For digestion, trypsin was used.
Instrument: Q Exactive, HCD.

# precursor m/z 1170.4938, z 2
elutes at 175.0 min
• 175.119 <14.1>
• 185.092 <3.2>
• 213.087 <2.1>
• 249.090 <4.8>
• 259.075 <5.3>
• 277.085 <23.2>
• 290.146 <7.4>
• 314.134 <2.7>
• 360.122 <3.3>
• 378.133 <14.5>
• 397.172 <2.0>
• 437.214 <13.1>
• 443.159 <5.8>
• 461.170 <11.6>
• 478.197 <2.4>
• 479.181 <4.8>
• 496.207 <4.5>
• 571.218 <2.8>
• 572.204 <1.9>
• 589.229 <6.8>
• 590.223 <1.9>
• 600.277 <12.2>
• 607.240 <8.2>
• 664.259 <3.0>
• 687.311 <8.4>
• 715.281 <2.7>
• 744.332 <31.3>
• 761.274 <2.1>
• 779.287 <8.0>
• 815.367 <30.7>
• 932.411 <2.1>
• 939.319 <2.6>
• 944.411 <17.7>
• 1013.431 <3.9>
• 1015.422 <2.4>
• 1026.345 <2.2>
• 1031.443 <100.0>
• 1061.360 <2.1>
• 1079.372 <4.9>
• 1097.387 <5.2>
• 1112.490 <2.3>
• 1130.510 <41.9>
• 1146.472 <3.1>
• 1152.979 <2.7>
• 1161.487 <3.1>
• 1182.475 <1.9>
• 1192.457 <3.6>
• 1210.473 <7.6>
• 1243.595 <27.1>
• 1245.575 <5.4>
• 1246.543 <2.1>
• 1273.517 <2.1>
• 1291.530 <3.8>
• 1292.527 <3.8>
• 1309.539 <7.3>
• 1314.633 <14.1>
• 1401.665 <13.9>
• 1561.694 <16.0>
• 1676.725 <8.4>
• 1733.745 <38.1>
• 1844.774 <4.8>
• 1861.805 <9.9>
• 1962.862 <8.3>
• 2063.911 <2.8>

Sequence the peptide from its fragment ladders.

The neutral mass of the precursor (m/z 1170.4938, 2+) is 2338.973 Da.

y ladder from the C-terminus, baseline water + proton = 19.018:
y1 175.119: +156.101 = R
y2 290.146: +115.027 = D
y3 437.214: +147.068 = F
y4 600.277: +163.063 = Y
y5 687.311: +87.034 = S
y6 744.332: +57.021 = G
y7 815.367: +71.035 = A
y8 944.411: +129.044 = E
y9 1031.443: +87.032 = S
y10 1130.510: +99.067 = V
y11 1243.595: +113.085 = L/I
y12 1314.633: +71.038 = A
y13 1401.665: +87.032 = S
y14 1561.694: +160.029 = C(+57.02)
y15 1676.725: +115.031 = D
y16 1733.745: +57.020 = G
y17 1861.805: +128.060 = Q
y18 1962.862: +101.057 = T
y19 2063.911: +101.049 = T
Taking the last y ion from MH+ leaves 276.07 = a gap that could be E + M(+15.99)

We read the b series from the N-terminus, starting from a proton (1.007):
b2 277.085: +276.078 = a gap that could be E + M(+15.99)
b3 378.133: +101.048 = T
b4 479.181: +101.048 = T
b5 607.240: +128.059 = Q
b6 664.259: +57.019 = G
b7 779.287: +115.028 = D
b8 939.319: +160.032 = C(+57.02)
b9 1026.345: +87.026 = S
b10 1097.387: +71.042 = A
b11 1210.473: +113.086 = L/I
b12 1309.539: +99.066 = V

Sequence with mass gaps: [gap 276.078]TTQGDC(cam)SALVSEAGSYFDR. Mass does not tell L from I, so L stands for either.

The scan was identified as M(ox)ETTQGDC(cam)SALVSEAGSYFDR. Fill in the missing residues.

- M(ox)E: calculated 276.078, observed 276.078
The whole peptide comes to 2338.968 Da, against 2338.973 measured.

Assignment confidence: very high
Assigned peaks: 175.119 y1, 213.087 b2-CH4SO, 249.090 a2, 259.075 b2-H2O, 277.085 b2, 290.146 y2, 314.134 b3-CH4SO, 360.122 b3-H2O, 378.133 b3, 437.214 y3, 461.170 b4-H2O, 479.181 b4, 589.229 b5-H2O, 600.277 y4, 607.240 b5, 664.259 b6, 687.311 y5, 744.332 y6, 761.274 b7-H2O, 779.287 b7, 815.367 y7, 939.319 b8, 944.411 y8, 1013.431 y9-H2O, 1026.345 b9, 1031.443 y9, 1079.372 b10-H2O, 1097.387 b10, 1130.510 y10, 1146.472 b11-CH4SO, 1161.487 p-H2O^2, 1182.475 a11, 1192.457 b11-H2O, 1210.473 b11, 1243.595 y11, 1291.530 b12-H2O, 1292.527 b12-H2O iso1, 1309.539 b12, 1314.633 y12, 1401.665 y13, 1561.694 y14, 1676.725 y15, 1733.745 y16, 1844.774 y17-NH3, 1861.805 y17, 1962.862 y18, 2063.911 y19